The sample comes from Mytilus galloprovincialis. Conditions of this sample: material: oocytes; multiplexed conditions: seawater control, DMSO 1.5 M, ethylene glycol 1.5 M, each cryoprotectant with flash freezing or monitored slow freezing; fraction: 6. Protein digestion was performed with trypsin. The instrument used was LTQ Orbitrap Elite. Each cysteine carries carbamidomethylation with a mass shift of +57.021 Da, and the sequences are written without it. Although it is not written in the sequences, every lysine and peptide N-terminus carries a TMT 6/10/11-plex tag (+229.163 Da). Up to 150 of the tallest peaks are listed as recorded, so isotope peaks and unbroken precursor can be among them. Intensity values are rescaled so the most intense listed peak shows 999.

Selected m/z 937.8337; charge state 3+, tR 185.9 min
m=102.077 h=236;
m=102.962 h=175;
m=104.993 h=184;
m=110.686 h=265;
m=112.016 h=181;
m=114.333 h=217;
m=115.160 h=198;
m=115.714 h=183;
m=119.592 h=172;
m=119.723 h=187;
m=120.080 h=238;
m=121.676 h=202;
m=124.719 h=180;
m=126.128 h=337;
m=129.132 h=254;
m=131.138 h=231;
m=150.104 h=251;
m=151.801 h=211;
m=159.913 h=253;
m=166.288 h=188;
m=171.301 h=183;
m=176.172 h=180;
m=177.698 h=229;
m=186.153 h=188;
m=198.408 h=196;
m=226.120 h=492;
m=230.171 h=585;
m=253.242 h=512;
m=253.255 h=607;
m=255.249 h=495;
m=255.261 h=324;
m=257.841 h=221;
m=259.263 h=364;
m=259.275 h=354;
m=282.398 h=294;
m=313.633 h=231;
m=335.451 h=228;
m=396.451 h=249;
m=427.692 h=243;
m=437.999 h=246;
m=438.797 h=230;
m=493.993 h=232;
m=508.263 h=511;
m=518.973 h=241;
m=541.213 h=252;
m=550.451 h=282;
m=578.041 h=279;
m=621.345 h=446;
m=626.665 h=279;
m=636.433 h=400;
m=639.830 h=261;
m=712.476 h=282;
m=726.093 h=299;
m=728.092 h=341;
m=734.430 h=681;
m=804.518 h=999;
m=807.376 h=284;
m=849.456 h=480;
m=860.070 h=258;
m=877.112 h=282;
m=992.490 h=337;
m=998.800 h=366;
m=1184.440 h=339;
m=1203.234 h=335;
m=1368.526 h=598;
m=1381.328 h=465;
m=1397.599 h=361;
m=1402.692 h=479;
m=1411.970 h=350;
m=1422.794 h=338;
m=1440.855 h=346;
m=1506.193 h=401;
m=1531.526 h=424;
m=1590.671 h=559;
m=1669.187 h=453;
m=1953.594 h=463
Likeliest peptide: YDLLDCQISVCSPQVPALFK
How sure: 90%
Modifications: only the fixed ones
Explained intensity: 21%
Bonds covered: 6 of 19
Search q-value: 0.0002
Species: Mytilus galloprovincialis
Residues the ladder does not order: Y1-D2, C6-V15, P16-A17, L18-K20
Identified fragments:
120.080,Imm-F
126.128,reporter ion
129.132,reporter ion
131.138,reporter ion
230.171,cleaved tag
508.263,b2
621.345,b3
636.433,y3
734.430,b4
804.518,y5
849.456,b5